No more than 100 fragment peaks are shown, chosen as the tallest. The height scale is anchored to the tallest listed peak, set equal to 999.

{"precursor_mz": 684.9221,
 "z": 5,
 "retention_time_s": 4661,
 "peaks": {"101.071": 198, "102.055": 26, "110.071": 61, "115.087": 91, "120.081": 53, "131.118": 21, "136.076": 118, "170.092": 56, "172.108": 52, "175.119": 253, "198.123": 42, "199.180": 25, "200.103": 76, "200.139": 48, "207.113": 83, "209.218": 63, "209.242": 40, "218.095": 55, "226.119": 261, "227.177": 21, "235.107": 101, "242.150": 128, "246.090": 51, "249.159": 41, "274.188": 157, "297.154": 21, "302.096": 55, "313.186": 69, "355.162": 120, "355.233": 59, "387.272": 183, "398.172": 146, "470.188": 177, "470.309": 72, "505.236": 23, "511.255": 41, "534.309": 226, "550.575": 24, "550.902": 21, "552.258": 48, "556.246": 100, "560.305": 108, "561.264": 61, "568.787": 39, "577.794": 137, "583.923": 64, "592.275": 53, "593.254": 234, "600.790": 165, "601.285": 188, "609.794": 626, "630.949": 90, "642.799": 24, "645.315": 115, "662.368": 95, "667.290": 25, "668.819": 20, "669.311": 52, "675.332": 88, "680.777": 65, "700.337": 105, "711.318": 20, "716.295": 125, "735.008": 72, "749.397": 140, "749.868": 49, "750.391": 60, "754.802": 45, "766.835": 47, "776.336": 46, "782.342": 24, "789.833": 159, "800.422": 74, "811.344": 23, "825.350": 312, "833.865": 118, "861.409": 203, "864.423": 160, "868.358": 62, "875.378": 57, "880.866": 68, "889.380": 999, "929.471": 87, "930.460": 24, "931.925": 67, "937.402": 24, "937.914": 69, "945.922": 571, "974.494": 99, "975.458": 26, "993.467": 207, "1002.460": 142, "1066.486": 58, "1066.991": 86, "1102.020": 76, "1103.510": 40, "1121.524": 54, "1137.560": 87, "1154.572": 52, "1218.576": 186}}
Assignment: NMGYHHQPEHEAFAQLLQAPQEDSQM[+15.9949]LVR
Certainty: 0.99
Modifications: oxidation on M26; Monoisotopic mass: 3419.5775 Da; Precursor error: -1.0 ppm; Cleavages seen: 20 of 28; Observed mass: 3419.574 Da
Marked peaks: {"imm(Q)": 101.071, "imm(E)": 102.055, "imm(H)": 110.071, "imm(F)": 120.081, "imm(Y)": 136.076, "internal-AQ-CO": 172.108, "y1": 175.119, "internal-QP-CO": 198.123, "internal-LL-CO": 199.180, "internal-AQ": 200.103, "a2": 218.095, "internal-QP": 226.119, "internal-LL": 227.177, "internal-QL": 242.150, "b2": 246.090, "y2": 274.188, "internal-QAP": 297.154, "internal-AQL": 313.186, "internal-QPE": 355.162, "internal-QLL": 355.233, "y3": 387.272, "internal-PQED": 470.188, "y4-CH4SO": 470.309, "y4": 534.309, "b14³⁺": 550.575, "y9-H2O²⁺": 552.258, "y9²⁺": 561.264, "y10-CH4SO²⁺": 577.794, "b15³⁺": 593.254, "y10-H2O²⁺": 600.790, "y10-NH3²⁺": 601.285, "y10²⁺": 609.794, "b16³⁺": 630.949, "y11²⁺": 645.315, "y5": 662.368, "b11²⁺": 680.777, "y12-H2O²⁺": 700.337, "b12²⁺": 716.295, "b19³⁺": 735.008, "y6": 749.397, "b13²⁺": 789.833, "y7-CH4SO": 800.422, "b14²⁺": 825.350, "y7": 864.423, "b7": 868.358, "b15-NH3²⁺": 880.866, "b15²⁺": 889.380, "y8-CH4SO": 929.471, "b16-NH3²⁺": 937.402, "b16²⁺": 945.922, "y8-H2O": 975.458, "y8": 993.467, "b17²⁺": 1002.460, "b18²⁺": 1066.486, "b18²⁺ M+1": 1066.991, "b19²⁺": 1102.020, "y9-H2O": 1103.510, "y9": 1121.524, "y10-CH4SO": 1154.572, "y10": 1218.576}

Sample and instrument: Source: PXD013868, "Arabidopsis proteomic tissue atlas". Material from Arabidopsis thaliana was analysed. Sample details: strain: Columbia-0; genotype: wild type. The enzyme used for digestion was trypsin. Mass spectrometer Q Exactive HF, fragmentation HCD.